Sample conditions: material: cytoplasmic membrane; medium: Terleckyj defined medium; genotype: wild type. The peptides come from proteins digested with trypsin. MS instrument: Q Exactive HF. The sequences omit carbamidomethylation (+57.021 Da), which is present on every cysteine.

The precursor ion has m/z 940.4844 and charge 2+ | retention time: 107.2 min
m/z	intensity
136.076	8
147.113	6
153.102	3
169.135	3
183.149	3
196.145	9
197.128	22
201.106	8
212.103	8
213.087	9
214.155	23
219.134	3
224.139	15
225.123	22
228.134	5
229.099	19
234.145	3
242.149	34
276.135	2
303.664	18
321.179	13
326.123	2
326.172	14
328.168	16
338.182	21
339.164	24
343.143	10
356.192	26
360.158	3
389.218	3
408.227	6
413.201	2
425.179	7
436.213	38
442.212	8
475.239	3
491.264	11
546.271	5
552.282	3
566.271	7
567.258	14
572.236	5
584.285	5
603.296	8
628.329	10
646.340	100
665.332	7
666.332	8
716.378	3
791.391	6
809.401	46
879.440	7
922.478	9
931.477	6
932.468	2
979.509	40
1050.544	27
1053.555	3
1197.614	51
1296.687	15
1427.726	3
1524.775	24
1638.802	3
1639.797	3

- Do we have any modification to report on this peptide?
  No, none.

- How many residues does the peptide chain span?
  17 residues long.

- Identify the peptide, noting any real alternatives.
  QLNPMVFAGIYPIDSSK
Probability correct: 99%

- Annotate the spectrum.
  136.076 is immonium Y, 147.113 is y1, 201.106 is int(PM-CO), 212.103 is int(NP), 214.155 is a2, 224.139 is b2-H2O, 225.123 is b2-NH3, 228.134 is int(LN), 229.099 is int(PM), 234.145 is y2, 242.149 is b2, 276.135 is int(FAG), 321.179 is y3, 326.172 is int(PID), 328.168 is int(PMV), 338.182 is b3-H2O, 339.164 is b3-NH3, 343.143 is int(NPM), 356.192 is b3, 389.218 is int(FAGI), 413.201 is int(PIDS), 442.212 is int(NPMV), 475.239 is int(PMVF), 546.271 is int(PMVFA), 566.271 is b5-H2O, 567.258 is b5-NH3, 584.285 is b5, 603.296 is int(PMVFAG), 628.329 is y6-H2O, 646.340 is y6, 666.332 is b6-NH3, 791.391 is y7-H2O, 809.401 is y7, 922.478 is y8, 931.477 is p-H2O++, 979.509 is y9, 1050.544 is y10, 1053.555 is b10-H2O, 1197.614 is y11, 1296.687 is y12, 1427.726 is y13, 1524.775 is y14, 1638.802 is y15, 1639.797 is y15 13C

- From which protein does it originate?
  Elongation factor 4 (lepA, Q8DTF3), residues 299 to 315.

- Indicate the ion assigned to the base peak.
  That peak, m/z 646.340, is y6: the last 6 residues (PIDSSK), charge 1+.

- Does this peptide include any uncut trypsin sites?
  Missed sites: 0.

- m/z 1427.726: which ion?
  The ion observed at m/z 1427.726 is y13. It represents the last 13 residues (MVFAGIYPIDSSK), charge 1+.